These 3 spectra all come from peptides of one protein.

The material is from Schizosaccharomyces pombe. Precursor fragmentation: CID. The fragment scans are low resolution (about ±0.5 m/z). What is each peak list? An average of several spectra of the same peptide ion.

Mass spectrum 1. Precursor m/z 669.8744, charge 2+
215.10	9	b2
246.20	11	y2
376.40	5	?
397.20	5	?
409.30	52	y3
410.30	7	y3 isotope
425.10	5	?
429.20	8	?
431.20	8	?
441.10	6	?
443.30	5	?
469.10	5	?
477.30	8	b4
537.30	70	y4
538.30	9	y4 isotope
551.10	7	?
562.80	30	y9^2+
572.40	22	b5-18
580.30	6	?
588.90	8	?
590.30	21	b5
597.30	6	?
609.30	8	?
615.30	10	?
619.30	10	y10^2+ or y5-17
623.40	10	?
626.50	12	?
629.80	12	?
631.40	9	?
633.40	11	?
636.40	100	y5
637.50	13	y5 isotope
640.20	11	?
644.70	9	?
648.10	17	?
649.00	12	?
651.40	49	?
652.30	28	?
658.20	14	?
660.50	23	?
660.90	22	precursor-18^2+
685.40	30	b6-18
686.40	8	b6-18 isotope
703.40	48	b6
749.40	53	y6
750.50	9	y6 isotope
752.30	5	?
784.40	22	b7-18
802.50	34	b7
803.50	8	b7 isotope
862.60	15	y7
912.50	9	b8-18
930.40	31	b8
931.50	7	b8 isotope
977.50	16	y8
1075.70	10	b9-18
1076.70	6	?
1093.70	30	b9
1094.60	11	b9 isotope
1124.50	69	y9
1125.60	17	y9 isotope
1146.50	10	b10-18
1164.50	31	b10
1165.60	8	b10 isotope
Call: TIFDLIVQYAR
P(correct): 99%

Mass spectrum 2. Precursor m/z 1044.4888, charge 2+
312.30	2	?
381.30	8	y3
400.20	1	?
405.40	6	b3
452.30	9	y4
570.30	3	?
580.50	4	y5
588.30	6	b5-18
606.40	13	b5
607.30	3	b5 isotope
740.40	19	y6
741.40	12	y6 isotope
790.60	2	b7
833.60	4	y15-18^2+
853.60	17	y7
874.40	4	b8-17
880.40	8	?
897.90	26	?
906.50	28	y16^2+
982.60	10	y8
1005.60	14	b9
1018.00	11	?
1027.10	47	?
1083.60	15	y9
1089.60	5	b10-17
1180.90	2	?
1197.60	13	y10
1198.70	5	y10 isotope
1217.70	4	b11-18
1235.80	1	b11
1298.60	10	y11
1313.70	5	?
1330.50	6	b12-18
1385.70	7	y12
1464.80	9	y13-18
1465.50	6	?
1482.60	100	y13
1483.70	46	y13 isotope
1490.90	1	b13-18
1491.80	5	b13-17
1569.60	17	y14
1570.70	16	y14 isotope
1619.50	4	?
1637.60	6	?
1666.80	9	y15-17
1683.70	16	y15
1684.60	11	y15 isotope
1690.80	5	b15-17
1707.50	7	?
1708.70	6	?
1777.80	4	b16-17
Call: YIQNSPSTNTELC[Carbamidomethyl]QASFK
P(correct): 99%

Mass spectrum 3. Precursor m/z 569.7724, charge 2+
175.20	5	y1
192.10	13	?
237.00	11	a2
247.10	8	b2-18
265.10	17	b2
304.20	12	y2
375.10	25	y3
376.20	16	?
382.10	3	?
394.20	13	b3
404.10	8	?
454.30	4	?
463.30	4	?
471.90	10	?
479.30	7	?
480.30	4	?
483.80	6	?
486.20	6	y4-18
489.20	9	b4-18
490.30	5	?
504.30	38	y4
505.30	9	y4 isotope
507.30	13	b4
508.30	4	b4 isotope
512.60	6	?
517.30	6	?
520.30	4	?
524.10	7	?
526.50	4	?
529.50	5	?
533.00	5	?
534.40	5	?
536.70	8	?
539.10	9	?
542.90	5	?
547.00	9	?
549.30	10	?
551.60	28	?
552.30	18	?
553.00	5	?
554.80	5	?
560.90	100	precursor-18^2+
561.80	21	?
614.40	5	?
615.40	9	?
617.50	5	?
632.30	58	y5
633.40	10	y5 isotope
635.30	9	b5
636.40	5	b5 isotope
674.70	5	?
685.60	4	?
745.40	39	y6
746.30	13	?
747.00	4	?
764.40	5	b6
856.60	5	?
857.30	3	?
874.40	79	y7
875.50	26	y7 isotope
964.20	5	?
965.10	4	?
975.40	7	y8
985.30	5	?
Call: YTELQEAER
P(correct): 99%

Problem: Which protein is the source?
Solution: U3 small nucleolar RNA-associated protein 20 (utp20, O60055).